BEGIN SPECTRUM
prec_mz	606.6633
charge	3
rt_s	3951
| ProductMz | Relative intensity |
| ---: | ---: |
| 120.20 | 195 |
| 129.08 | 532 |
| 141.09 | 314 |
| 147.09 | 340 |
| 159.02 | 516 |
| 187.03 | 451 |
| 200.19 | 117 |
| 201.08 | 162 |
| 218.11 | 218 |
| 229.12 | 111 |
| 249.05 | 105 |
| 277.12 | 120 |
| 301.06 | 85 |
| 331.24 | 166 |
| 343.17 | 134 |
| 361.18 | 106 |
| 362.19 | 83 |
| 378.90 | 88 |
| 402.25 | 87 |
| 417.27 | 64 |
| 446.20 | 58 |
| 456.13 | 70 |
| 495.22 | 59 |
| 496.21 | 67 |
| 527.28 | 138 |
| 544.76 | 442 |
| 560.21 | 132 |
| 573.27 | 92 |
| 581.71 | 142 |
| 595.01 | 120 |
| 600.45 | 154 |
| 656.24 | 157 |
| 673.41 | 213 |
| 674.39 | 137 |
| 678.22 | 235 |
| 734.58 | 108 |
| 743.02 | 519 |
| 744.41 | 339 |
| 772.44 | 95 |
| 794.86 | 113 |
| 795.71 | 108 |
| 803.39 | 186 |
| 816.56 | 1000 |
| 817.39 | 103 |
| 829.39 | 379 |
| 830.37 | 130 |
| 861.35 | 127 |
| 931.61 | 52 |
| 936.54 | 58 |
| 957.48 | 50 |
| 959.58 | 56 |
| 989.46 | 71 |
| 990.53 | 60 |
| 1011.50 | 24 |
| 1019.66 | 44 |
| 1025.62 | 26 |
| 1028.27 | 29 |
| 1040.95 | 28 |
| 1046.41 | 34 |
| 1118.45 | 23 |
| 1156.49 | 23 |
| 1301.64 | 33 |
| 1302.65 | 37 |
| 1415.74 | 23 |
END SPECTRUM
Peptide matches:
* GEFEERLKGVLNDLAK, 99%
Theoretical neutral mass: 1816.9683 Da
Matched intensity: 67%
Bonds covered: 11 of 15
Observed mass: 1816.968 Da
Assigned peaks:
ion	m/z
imm(F)	120.20
y1-H2O	129.08
y1	147.09
a2	159.02
b2	187.03
y2-H2O	200.19
y2-NH3	201.08
y2	218.11
y3	331.24
y4	446.20
b8^2+	495.22
y10-NH3^2+ or y10-H2O^2+	527.28
y14^3+	544.76
y5	560.21
b10^2+	573.27
y6-NH3	656.24
y6	673.41
y13^2+	743.02
b13^2+	744.41
y7	772.44
y14^2+	816.56
y8	829.39
y8 isotope	830.37
b7	861.35
y9	957.48
b8	989.46
b9	1046.41

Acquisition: Enzyme: trypsin. Peptides were fragmented with HCD and the spectra were recorded on Orbitrap Fusion. Fragment tolerance: 0.5 m/z.